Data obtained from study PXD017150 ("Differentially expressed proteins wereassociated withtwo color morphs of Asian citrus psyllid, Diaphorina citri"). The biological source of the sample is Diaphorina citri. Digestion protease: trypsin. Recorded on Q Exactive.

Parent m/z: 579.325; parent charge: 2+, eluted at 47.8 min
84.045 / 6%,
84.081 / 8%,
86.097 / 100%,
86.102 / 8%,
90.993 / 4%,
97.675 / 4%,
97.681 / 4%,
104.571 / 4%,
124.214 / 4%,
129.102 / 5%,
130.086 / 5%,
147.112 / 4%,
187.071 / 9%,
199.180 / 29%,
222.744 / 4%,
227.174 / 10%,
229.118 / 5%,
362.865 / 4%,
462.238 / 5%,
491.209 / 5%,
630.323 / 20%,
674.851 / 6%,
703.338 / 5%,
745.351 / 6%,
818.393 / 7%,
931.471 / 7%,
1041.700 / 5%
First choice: ILIDLVNDDK
Est. probability: 90%
Next best: n/a
Modifications: none
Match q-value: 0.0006
Protein: Uncharacterized protein LOC103508016 (LOC103508016, A0A1S3CZ45)
Position in protein: 69-78
Protein's organism: Diaphorina citri
Observed mass: 1156.635 Da
Order taken from the database: D4-V6, N7-D9
Fragment assignments:
- 84.081: K-NH3 immonium
- 86.097: L/I immonium
- 129.102: y1-H2O
- 130.086: y1-NH3
- 147.112: y1
- 199.180: a2
- 227.174: b2
- 229.118: internal ID
- 491.209: y4
- 818.393: y7
- 931.471: y8